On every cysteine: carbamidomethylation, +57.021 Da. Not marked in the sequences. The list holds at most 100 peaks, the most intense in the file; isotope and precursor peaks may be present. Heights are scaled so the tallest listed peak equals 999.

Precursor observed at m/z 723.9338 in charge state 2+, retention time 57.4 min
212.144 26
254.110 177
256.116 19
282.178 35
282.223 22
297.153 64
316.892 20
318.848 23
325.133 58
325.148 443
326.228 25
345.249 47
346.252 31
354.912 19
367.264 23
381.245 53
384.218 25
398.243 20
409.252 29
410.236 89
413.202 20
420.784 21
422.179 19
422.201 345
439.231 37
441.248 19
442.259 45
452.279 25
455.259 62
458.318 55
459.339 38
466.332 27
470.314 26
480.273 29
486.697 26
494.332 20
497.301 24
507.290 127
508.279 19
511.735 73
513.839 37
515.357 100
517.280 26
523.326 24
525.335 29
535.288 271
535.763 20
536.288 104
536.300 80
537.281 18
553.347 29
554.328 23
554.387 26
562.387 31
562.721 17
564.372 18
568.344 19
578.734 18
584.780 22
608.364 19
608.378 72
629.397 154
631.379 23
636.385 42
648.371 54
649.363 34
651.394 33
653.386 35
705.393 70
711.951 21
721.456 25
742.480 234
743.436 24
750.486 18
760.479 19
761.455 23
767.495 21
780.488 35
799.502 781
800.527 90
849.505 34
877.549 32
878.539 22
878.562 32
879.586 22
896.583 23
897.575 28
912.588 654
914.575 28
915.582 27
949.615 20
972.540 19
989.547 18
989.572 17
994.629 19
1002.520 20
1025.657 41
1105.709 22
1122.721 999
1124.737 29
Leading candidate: VN(-nh3)GAPLLGLNGIVVK
Probability: 0.70
Measured neutral mass: 1445.853 Da
Assigned peaks: 254.110 b3, 297.153 a4, 325.148 b4, 345.249 y3, 422.201 b5, 494.332 internal PLLGL, 507.290 a6, 515.357 y5, 517.280 b6-H2O, 535.288 b6, 536.288 b6+i, 553.347 y11-NH3²⁺, 608.378 internal PLLGLN, 629.397 y6, 648.371 b7, 705.393 b8, 742.480 y7, 799.502 y8, 912.588 y9, 989.547 b11, 1025.657 y10, 1105.709 y11-NH3, 1122.721 y11

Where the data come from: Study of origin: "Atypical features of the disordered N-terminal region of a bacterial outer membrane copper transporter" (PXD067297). Sample: Caulobacter vibrioides NA1000. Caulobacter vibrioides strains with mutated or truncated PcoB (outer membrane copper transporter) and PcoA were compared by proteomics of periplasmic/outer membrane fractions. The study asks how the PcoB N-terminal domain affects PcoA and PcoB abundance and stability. Sample details: strain: NA1000; medium: PYE. Proteins were digested with trypsin. Spectra were acquired on timsTOF Pro.